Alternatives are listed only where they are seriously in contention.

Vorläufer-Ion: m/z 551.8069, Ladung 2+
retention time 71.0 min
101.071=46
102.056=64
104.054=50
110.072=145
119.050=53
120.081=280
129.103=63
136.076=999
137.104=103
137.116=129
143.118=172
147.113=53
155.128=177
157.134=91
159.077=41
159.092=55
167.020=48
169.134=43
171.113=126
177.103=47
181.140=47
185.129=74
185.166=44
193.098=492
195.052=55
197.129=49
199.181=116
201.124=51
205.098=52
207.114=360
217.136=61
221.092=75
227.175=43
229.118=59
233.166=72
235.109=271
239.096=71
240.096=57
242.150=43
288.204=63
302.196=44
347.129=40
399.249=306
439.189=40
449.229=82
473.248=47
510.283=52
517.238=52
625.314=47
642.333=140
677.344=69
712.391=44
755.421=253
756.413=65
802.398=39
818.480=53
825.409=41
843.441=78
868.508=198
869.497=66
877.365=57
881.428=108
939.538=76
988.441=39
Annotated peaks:
Imm-E 102.056
Imm-F 120.081
Imm-Y 136.076
y1-H2O 137.116
y1 155.128
internal AI-CO 157.134
internal AI 185.129
internal IL-CO 199.181
a2 207.114
internal IL 227.175
b2 235.109
y2 302.196
y3 399.249
y4-H2O 510.283
y5-NH3 625.314
y5 642.333
y6 755.421
y7 868.508
y8 939.538
Proposed peptide: YAILNEPFK[Label:13C(6)15N(2)] [0.99]
PTMs: a heavy SILAC label on K9
Mass error: +3.9 ppm
Bond coverage: 7 of 8
Source protein: Chromodomain-helicase-DNA-binding protein 4 (CHD4, Q14839)
Residues: 1758-1766
Neutral mass: 1101.599 Da
Stretches of unproven order: N5-E6

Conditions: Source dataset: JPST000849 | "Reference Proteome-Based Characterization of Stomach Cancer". Sample from Homo sapiens. Recorded for this sample: strain: SNU-16; material: cells; health: stomach cancer; fraction: fraction 6. Protein cleavage by trypsin. Instrument = Q Exactive; fragmentation = HCD.